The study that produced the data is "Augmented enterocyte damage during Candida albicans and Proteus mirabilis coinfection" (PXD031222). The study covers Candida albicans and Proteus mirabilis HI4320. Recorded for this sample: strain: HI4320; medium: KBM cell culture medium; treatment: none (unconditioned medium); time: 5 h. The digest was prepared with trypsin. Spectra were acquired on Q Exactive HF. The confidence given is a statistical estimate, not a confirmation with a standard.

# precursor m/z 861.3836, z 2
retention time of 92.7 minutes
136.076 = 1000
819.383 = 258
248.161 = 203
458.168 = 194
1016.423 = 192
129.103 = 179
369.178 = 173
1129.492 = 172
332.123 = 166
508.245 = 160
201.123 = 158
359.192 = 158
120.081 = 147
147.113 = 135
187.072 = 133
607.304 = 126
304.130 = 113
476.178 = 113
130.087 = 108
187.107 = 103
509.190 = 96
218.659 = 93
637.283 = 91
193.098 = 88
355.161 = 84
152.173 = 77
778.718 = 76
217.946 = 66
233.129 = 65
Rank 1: EGYGSVLSYEEMETK (0.99)
Modified residues: none | Chemical formula: C74H112N16O29S | Precursor error: +1.4 ppm | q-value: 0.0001
Fragment annotation: 136.076 (imm(Y)) | 248.161 (y_2) | 1016.423 (y_8) | 129.103 (y_1-H2O) | 1129.492 (y_9) | 332.123 (b_3-H2O) | 508.245 (y_4) | 201.123 (internal-LS) | 359.192 (y_3-H2O) | 147.113 (y_1) | 187.072 (b_2) | 476.178 (b_5-H2O) | 130.087 (y_1-NH3) | 187.107 (internal-SV) | 509.190 (internal-SYEE) | 637.283 (y_5)